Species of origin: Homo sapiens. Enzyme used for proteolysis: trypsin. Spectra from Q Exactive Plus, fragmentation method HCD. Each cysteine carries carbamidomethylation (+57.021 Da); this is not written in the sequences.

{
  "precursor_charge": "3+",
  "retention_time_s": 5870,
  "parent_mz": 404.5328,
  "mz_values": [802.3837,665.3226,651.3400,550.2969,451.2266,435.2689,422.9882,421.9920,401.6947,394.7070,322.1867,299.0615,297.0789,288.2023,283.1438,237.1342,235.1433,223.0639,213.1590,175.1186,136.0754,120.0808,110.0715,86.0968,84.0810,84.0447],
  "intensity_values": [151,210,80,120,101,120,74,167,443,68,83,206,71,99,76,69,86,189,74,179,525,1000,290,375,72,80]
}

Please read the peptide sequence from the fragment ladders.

The precursor sits at m/z 404.5328 with charge 3+, so the neutral mass is 1210.577 Da.

For the y series, read from the C-terminus and start from water plus a proton (19.018):
y1 175.1186: +156.1008 = R
y2 322.1867: +147.0681 = F
y3 435.2689: +113.0822 = L/I
y4 550.2969: +115.0280 = D
y5 665.3226: +115.0257 = perhaps D
y6 802.3837: +137.0611 = H
MH+ exceeds the last y ion by 409.20, corresponding to a gap of unknown composition

Result: [409.20 Da]H[115.0257 Da]DLFR, incomplete where a mass is shown. L stands for leucine or isoleucine, which have the same mass.

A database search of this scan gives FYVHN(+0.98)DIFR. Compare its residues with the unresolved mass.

- FYV: calculated 409.200, observed 409.20
- N(+0.98): calculated 115.027, observed 115.0257
Peptide mass: 1210.577 Da (calculated).

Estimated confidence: confident
Identified fragments: {"86.10": "immonium L/I", "110.07": "immonium H", "120.08": "immonium F", "136.08": "immonium Y", "175.12": "y1", "237.13": "int(VH)", "283.14": "a2", "322.19": "y2", "401.69": "y6 2+", "435.27": "y3", "451.23": "y7 2+", "550.30": "y4", "665.32": "y5", "802.38": "y6"}